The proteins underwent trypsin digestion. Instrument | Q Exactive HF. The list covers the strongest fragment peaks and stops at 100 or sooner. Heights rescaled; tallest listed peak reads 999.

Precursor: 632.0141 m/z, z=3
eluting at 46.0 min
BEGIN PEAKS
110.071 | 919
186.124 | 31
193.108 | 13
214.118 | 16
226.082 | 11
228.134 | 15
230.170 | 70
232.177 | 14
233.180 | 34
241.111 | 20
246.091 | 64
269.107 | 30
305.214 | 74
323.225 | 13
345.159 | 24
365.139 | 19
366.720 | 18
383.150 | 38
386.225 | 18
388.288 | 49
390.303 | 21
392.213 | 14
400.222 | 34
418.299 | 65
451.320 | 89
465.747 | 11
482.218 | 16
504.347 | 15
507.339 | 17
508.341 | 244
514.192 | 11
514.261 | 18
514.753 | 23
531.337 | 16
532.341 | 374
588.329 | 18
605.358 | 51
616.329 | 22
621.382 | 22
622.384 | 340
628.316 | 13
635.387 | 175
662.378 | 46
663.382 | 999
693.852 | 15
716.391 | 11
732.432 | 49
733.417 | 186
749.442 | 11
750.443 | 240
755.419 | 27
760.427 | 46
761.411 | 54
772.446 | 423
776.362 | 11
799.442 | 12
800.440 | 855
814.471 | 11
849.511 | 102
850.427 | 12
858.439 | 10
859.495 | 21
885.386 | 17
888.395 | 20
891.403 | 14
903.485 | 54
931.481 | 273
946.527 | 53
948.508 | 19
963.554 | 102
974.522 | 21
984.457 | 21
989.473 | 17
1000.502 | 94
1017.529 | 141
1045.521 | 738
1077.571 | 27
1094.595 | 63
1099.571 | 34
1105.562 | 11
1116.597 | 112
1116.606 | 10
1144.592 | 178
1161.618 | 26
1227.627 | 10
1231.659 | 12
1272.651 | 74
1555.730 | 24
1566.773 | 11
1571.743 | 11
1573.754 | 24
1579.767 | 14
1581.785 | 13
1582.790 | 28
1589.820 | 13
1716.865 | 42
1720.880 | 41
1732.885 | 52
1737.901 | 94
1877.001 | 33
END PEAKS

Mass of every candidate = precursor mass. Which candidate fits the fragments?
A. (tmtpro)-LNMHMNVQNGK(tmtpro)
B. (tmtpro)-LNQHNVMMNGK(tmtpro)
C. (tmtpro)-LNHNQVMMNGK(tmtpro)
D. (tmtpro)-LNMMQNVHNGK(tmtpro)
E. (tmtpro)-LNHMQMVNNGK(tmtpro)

Best fit: A
Matched b and y fragment ions: 18 for A, 7 for B, 7 for C, 10 for D and 9 for E.

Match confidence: almost certain, 99%
What each peak is:
451.32 → y1
508.34 → y2
622.38 → y3
750.44 → y4
849.51 → y5
963.55 → y6
1094.60 → y7
1231.66 → y8
616.33 → y8^2
418.30 → b1
532.34 → b2
663.38 → b3
800.44 → b4
931.48 → b5
1045.52 → b6
1144.59 → b7
1272.65 → b8
693.85 → b9^2
605.36 → y3-NH3
732.43 → y4-H2O
733.42 → y4-NH3
946.53 → y6-NH3
1077.57 → y7-NH3
392.21 → b4-NH3^2
514.26 → b6-H2O^2
514.75 → b6-NH3^2
628.32 → b8-NH3^2
390.30 → a1
504.35 → a2
635.39 → a3
772.45 → a4
903.49 → a5
1017.53 → a6
1116.60 → a7
186.12 → internal NV-CO
214.12 → internal NV
228.13 → internal VQ
241.11 → internal MH-CO
246.09 → internal NM
269.11 → internal MH
345.16 → internal MNV
383.15 → internal NMH
482.22 → internal HMNV
514.19 → internal NMHM
110.07 → Imm-H
305.21 → whole tag